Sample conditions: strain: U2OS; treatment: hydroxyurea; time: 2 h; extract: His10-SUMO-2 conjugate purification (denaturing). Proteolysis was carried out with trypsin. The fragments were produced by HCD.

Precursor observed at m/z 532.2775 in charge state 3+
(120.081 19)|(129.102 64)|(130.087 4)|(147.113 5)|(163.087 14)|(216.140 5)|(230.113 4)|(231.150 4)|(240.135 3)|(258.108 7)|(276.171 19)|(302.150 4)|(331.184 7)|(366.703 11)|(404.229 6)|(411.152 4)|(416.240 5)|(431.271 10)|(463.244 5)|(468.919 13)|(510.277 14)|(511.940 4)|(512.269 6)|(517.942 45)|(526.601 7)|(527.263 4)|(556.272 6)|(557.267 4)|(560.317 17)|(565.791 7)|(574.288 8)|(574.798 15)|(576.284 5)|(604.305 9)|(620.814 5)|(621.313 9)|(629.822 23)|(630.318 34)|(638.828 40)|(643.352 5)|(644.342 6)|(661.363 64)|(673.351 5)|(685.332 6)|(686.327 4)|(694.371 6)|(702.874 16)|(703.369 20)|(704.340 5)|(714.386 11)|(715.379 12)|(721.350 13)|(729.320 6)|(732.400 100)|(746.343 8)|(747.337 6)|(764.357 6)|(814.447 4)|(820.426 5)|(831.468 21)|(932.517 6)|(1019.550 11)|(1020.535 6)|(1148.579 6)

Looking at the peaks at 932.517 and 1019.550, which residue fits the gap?
That is a gap of 87.033, so it matches serine (S) (residue mass 87.032).

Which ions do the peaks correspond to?
y1 +K (147.113), y3 +RQ (431.271), y3^2+ (216.140), y4 +E (560.317), y5 +T (661.363), y5^2+ (331.184), y6 +A (732.400), y6^2+ (366.703), y7 +V (831.468), y7^2+ (416.240), y8 +T (932.517), y9 +S (1019.550), y9^2+ (510.277), y10 +E (1148.579), y10^2+ (574.798), y11^2+ +Q (638.828), y12^2+ +K (702.874), y12^3+ (468.919), b4 (576.284), b6 +ST (764.357), y1-18 (129.102), y1-17 (130.087), y5-18 (643.352), y5-17 (644.342), y6-18 (714.386), y6-17 (715.379), y7-17 (814.447), y10-18^2+ (565.791), y11-18^2+ (629.822), y11-17^2+ (630.318), y12-17^2+ (694.371), b2-17 (302.150), b6-18 (746.343), b6-17 (747.337), a1 (163.087), prec-17^3+ (526.601), int. QE-28 (230.113), int. QE (258.108), imm F (120.081), y12^2+ iso1 (703.369)

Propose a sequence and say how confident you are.
  (+43.01)-FKQESTVATERQK (very strong, 99%)